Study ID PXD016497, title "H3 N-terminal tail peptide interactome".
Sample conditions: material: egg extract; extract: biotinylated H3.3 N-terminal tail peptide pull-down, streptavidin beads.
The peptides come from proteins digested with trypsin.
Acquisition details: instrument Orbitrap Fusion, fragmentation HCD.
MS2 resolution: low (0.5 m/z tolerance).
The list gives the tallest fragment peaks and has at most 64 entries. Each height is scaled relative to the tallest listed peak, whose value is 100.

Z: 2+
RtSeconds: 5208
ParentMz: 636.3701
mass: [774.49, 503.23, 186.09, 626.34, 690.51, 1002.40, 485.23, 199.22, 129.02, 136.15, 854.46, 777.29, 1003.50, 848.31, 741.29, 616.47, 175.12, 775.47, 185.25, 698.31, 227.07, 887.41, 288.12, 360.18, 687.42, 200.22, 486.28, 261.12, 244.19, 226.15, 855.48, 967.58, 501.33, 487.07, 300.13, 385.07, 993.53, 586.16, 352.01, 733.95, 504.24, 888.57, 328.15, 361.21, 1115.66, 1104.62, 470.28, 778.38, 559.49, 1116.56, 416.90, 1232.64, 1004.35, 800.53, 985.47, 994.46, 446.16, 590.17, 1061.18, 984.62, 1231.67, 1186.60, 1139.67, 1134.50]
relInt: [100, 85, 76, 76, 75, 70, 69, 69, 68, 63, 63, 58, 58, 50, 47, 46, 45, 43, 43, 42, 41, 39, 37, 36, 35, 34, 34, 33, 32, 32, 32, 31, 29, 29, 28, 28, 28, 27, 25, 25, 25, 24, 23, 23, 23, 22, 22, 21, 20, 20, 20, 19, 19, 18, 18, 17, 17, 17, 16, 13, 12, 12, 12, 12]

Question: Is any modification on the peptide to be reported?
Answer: No, there is none to report.

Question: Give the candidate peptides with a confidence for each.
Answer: GVIDLSALGLTGR (prob. 99%)

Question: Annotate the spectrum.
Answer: 129.02 is a2; 175.12 is y1; 385.07 is b4; 446.16 is y4; 470.28 is a5; 503.23 is y5; 504.24 is y5 13C; 616.47 is y6; 687.42 is y7; 774.49 is y8; 775.47 is y8 13C; 887.41 is y9; 888.57 is y9 13C; 984.62 is y10-H2O; 985.47 is y10-NH3; 1002.40 is y10; 1115.66 is y11; 1116.56 is y11 13C

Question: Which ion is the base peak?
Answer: The peak at m/z 774.49 is y8: the last 8 residues (SALGLTGR), charge 1+.

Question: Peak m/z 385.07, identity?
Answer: m/z 385.07 represents b4, namely the first 4 residues (GVID), charge 1+.